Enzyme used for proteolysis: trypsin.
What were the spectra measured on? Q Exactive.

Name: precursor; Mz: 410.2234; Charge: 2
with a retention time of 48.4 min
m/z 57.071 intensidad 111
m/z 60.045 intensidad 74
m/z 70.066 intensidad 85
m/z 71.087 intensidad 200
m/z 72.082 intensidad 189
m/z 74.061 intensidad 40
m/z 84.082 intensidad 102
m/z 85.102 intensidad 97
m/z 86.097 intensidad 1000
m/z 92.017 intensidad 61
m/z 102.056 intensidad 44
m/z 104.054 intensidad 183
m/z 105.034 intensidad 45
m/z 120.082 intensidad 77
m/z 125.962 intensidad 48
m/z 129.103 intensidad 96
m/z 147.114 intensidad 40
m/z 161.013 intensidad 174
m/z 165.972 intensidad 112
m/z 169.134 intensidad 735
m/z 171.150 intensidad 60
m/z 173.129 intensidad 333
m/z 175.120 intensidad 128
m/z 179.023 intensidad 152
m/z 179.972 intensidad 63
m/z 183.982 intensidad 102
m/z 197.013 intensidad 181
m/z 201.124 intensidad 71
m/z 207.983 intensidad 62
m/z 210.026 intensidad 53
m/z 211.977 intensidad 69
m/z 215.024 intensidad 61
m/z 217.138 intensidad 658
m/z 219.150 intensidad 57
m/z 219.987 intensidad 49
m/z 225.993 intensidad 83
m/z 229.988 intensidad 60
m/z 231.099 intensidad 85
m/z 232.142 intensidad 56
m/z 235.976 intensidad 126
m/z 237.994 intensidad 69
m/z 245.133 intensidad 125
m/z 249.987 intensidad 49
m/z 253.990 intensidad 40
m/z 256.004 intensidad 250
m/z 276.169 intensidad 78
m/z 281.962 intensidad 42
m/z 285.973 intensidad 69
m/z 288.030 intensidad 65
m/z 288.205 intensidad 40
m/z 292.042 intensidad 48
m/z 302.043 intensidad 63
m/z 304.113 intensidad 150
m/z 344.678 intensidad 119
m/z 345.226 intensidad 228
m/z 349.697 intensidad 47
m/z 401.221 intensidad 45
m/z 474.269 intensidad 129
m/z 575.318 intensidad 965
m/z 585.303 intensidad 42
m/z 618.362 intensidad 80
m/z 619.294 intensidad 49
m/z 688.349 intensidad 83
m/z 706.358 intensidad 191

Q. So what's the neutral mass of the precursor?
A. By the relation M = (m/z − 1.00728) × 2, M is 818.432 Da.

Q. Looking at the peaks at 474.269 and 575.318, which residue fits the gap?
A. Spacing 101.049 -> threonine (T), residue mass 101.048.

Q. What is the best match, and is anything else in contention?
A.
- LMTEIGR (99%)

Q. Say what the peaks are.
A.
74.061  Imm-T
86.097  Imm-L/I
102.056  Imm-E
104.054  Imm-M
175.120  y1
217.138  a2
231.099  int TE
232.142  y2
245.133  b2
344.678  y6-H2O++
345.226  y3
401.221  p-H2O++
474.269  y4
575.318  y5
688.349  y6-H2O
706.358  y6